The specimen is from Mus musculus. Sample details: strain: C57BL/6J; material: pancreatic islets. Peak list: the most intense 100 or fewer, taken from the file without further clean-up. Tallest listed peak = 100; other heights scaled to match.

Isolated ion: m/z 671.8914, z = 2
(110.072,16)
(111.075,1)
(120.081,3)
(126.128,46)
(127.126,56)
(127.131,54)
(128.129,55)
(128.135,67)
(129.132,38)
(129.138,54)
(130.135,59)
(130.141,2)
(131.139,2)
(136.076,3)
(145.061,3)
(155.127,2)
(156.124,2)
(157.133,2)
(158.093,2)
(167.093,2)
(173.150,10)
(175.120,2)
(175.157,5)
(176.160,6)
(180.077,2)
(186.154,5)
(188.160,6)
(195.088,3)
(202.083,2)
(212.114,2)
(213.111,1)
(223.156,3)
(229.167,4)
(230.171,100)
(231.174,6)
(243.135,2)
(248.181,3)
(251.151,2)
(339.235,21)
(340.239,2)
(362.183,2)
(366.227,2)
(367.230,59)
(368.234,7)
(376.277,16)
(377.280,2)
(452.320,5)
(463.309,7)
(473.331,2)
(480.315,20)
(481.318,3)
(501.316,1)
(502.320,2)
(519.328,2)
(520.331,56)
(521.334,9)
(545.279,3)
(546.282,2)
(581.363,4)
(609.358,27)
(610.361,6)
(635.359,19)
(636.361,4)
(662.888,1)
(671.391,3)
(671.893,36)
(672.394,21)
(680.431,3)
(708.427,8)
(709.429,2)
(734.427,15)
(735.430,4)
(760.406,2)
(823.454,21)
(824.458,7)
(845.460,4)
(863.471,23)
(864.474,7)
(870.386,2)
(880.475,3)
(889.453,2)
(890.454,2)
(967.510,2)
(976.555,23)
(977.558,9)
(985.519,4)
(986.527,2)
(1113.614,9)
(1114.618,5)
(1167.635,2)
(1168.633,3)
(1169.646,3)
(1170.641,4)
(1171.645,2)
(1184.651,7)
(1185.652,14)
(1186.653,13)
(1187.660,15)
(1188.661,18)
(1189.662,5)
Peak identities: y1 376.28; y2 463.31; y3 520.33; y4 635.36; y5 734.43; y6 863.47; y7 976.56; b1 367.23; b2 480.32; b3 609.36; b4 708.43; b5 823.45; b6 880.48; b7 967.51; y3-18 502.32; y6-18 845.46; a1 339.24; a2 452.32; a3 581.36; a4 680.43; precursor-18(2+) 662.89; precursor(2+) 671.89; internal-GS 145.06; internal-IE 243.14; imm. H 110.07; whole tag 230.17; reporter 126.13; reporter 127.13; reporter 127.13; reporter 128.13; reporter 128.14; reporter 129.13; reporter 129.14; reporter 130.14; reporter 130.14; reporter 131.14; imm. H+i 111.08; whole tag+i 231.17; a1+i 340.24; b1+i 368.23; y1+i 377.28; b2+i 481.32; y3+i 521.33; b3+i 610.36; y4+i 636.36; precursor(2+)+i 672.39; b4+i 709.43; y5+i 735.43; b5+i 824.46; y6+i 864.47; y7+i 977.56
First choice: [TMT6plex]-HIEVN[Deamidated]GSK[TMT6plex]
Confidence in the match: 0.99
PTMs: a TMT 6/10/11-plex tag on the N-terminus, deamidation on N5 and a TMT 6/10/11-plex tag on K8
Chemical formula: C53[13C]8H101N13[15N]2O18
Share of listed intensity explained: 84%
Backbone bonds with an ion: 7 of 7
Source protein: Fibroblast growth factor receptor 1 (Fgfr1, P16092)
Position in protein: 292-299
Taxon: Mus musculus
Measured neutral mass: 1341.768 Da
Order taken from the database: none